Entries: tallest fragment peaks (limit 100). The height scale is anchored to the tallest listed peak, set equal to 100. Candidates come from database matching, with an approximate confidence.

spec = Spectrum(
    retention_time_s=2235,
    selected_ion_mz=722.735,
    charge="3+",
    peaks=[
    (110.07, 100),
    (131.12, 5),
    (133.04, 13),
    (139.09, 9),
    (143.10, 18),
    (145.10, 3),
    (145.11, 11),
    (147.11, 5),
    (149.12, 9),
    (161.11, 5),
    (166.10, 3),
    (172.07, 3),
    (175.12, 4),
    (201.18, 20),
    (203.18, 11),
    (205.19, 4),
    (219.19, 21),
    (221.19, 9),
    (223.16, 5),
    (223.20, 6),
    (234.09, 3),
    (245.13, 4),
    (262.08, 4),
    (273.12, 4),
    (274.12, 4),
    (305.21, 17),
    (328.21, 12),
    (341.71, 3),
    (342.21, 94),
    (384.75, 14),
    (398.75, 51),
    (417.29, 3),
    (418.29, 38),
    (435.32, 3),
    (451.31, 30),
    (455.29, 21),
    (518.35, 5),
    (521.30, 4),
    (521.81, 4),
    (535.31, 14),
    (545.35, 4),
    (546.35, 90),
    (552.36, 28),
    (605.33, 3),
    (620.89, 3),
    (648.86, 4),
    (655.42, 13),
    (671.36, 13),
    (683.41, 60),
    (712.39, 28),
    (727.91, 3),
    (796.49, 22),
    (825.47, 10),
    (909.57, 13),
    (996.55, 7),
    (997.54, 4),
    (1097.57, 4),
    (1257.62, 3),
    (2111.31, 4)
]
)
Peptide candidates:
* [+304.2054]-IQHILC[+57.0215]TGNLC[+57.0215]TK[+304.2054]: confident, 99%
Modifications: an iTRAQ 8-plex tag on the N-terminus, carbamidomethylation on C6, carbamidomethylation on C11 and an iTRAQ 8-plex tag on K13
Chemical formula: C79[13C]14H160N26[15N]2O26S2
Matched intensity: 74%
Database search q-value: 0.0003
Order taken from the database: T7-N9
Fragment matches: 110.07 is immonium H, 342.21 is b3++, 546.35 is b2+, 683.41 is b3+, 398.75 is b4++, 418.29 is b1+, 451.31 is y1+, 712.39 is y3+, 552.36 is y2+, 796.49 is b4+, 455.29 is b5++, 535.31 is b6++, 655.42 is a3+, 909.57 is b5+, 133.04 is immonium C(cam), 671.36 is b9++, 825.47 is y4+, 518.35 is a2+, 274.12 is int LC[+57.0215], 1097.57 is y7+, 262.08 is int C[+57.0215]T, 1257.62 is y8+, 727.91 is b10++, 605.33 is b8-H2O++, 172.07 is int GN, 234.09 is int C[+57.0215]T-CO

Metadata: Enzyme: trypsin. Spectrometer: Q Exactive.